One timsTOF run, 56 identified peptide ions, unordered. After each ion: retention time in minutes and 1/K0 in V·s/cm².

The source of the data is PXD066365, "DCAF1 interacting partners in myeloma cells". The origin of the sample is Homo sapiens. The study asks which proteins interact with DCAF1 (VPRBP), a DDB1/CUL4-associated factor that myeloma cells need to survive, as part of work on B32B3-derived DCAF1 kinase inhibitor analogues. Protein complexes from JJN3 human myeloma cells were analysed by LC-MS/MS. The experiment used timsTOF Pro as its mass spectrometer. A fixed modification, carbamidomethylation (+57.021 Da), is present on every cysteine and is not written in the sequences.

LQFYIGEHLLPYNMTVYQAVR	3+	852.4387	103.8	0.951
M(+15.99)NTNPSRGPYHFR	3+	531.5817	34.5	0.808
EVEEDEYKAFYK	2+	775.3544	59.1	1.014
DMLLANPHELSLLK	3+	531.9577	92.1	0.872
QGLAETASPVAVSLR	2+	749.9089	72.5	0.996
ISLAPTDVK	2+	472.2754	53.1	0.819
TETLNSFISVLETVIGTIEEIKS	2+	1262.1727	119.3	1.338
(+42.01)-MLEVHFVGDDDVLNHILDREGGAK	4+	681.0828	105.9	0.895
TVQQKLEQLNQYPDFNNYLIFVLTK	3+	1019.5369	110.3	1.052
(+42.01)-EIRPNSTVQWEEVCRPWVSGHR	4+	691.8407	68.4	0.948
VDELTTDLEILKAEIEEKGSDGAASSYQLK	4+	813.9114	105.1	0.925
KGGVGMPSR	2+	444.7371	12.8	0.776
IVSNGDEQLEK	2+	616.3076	37.6	0.895
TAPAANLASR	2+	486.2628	34.5	0.783
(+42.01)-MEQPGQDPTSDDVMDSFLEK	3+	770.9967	103.6	0.970
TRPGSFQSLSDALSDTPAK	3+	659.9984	74.9	0.846
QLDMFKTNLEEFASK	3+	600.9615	89.4	0.843
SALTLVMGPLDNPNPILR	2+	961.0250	105.7	1.149
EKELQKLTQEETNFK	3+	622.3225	56.6	0.830
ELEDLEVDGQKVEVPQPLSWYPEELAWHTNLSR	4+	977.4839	107.7	0.994
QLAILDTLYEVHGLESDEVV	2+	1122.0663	111.1	1.246
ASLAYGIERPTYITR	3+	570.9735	68.0	0.811
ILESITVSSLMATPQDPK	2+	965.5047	94.3	1.141
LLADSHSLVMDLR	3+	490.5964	77.7	0.781
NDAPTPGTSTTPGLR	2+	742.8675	46.9	0.960
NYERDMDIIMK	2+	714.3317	64.6	1.001
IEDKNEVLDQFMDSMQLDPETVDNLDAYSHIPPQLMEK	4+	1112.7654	110.2	0.989
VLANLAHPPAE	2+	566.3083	56.3	0.864
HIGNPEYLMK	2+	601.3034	48.7	0.890
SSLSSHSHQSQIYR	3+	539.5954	13.9	0.792
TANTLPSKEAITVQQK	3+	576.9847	45.7	0.849
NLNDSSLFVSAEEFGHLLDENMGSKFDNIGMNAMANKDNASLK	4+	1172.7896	111.0	1.207
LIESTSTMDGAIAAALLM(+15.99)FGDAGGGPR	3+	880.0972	113.2	1.137
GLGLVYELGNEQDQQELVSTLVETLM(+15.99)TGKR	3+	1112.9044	113.0	1.190
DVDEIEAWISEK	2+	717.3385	98.1	0.960
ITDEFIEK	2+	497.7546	53.7	0.808
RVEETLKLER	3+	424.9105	38.4	0.783
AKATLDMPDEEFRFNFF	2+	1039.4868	104.1	1.167
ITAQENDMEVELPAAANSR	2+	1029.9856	73.5	1.144
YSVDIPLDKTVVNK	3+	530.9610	72.1	0.832
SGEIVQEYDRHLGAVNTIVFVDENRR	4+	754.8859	85.6	0.988
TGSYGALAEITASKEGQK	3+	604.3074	58.8	0.889
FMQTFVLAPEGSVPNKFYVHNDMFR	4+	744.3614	96.8	0.996
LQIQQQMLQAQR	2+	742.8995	62.8	0.976
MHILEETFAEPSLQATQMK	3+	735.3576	88.0	0.898
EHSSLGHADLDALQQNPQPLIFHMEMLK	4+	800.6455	95.1	1.021
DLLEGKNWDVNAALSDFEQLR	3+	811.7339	107.8	0.933
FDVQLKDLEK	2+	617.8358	68.1	0.948
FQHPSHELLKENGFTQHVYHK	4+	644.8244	50.6	0.845
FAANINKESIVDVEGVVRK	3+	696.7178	75.0	0.960
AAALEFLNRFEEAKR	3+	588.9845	80.7	0.834
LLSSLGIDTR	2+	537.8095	68.2	0.871
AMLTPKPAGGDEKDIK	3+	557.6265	39.8	0.877
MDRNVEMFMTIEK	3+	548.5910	78.1	0.793
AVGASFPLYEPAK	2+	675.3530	75.1	0.953
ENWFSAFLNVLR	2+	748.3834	117.1	0.992